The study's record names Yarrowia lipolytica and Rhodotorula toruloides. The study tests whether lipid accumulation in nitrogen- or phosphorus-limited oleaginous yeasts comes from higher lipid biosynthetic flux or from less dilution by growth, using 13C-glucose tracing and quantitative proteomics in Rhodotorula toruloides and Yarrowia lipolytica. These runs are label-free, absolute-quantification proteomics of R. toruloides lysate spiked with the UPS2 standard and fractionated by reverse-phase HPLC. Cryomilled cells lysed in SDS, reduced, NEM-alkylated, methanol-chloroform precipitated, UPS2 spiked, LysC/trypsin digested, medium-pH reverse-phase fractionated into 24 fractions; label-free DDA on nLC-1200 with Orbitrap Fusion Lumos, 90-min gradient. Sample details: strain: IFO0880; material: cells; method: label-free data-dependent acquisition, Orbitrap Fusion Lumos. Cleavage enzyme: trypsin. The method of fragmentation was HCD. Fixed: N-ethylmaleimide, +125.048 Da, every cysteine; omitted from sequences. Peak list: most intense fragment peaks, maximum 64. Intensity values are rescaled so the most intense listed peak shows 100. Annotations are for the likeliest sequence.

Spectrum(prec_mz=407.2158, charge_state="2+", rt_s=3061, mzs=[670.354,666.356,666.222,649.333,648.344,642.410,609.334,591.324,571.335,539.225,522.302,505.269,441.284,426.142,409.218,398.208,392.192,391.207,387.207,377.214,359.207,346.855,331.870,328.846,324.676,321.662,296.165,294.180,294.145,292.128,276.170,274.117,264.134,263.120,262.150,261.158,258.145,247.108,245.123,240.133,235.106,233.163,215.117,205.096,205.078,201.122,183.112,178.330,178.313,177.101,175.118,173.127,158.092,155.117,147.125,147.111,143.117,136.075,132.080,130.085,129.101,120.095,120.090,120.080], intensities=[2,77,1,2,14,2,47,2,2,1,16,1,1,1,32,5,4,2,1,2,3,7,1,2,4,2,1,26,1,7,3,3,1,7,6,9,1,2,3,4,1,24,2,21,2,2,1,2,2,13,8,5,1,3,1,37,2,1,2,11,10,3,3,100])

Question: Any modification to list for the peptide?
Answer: No modification to report.

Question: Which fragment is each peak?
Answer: 120.080 -> imm(F); 158.092 -> y1-NH3; 173.127 -> internal SL-CO; 175.118 -> y1; 177.101 -> a2; 183.112 -> internal SL-H2O; 201.122 -> internal SL; 205.096 -> b2; 233.163 -> internal LF-CO; 235.106 -> internal FS; 240.133 -> internal GSL-H2O; 245.123 -> y2-NH3; 258.145 -> internal GSL; 261.158 -> internal LF; 262.150 -> y2; 264.134 -> a3; 274.117 -> b3-H2O; 292.128 -> b3; 296.165 -> y5-H2O++; 324.676 -> y6-H2O++; 387.207 -> b4-H2O; 391.207 -> y3-H2O; 392.192 -> y3-NH3; 398.208 -> precursor-H2O++; 409.218 -> y3; 505.269 -> y4-NH3; 522.302 -> y4; 591.324 -> y5-H2O; 609.334 -> y5; 648.344 -> y6-H2O; 649.333 -> y6-NH3; 666.356 -> y6

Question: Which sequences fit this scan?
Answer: FGSLFSR - secure, 99%

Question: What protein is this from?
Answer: RHTO0S03e07294g1_1 (RHTO0S_03e07294g, A0A061AU67, Rhodotorula toruloides), residues 82 to 88; number of other genes with the same peptide: 2.

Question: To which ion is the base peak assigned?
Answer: At m/z 120.080: imm(F), corresponding to the immonium ion of phenylalanine.